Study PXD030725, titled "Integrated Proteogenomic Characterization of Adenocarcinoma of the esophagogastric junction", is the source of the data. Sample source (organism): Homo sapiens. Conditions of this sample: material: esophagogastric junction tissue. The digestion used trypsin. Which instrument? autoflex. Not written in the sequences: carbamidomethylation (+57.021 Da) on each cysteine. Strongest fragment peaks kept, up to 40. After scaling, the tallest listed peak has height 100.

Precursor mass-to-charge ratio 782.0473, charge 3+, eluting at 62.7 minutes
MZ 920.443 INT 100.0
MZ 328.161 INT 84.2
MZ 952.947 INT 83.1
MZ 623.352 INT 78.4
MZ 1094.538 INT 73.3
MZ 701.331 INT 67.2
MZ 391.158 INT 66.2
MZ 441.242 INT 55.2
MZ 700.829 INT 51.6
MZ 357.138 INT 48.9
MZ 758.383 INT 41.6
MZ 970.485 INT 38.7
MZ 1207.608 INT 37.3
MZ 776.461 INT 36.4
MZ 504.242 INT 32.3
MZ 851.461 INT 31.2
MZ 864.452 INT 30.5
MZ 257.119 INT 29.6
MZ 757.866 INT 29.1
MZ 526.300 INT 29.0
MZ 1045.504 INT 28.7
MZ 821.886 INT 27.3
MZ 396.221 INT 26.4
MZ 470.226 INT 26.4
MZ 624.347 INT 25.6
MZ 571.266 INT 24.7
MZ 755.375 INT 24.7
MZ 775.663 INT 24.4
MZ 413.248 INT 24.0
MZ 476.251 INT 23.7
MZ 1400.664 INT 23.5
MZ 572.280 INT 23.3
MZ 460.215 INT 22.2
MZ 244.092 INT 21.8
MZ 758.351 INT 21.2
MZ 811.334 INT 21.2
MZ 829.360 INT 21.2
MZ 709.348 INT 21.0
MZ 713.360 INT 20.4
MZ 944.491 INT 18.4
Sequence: GAQAIFNELPCEYVEPHELK
Assignment confidence: 0.90
Competing matches: -
Mods: only the fixed ones | Bonds covered: 8 of 19 | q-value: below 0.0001 | Source protein: Alpha-aminoadipic semialdehyde synthase, mitochondrial (AASS, Q9UDR5) | Protein positions: 230-249 | Measured neutral mass: 2343.120 Da
Fragment annotation:
328.161 b4+
623.352 y5+
701.331 y11++ isotope
391.158 int. FNE
441.242 b5+
700.829 y11++
504.242 int. IFNE
851.461 y7+
526.300 y4+
821.886 y13++
413.248 a5+
1400.664 y11+
572.280 y9++
944.491 b9+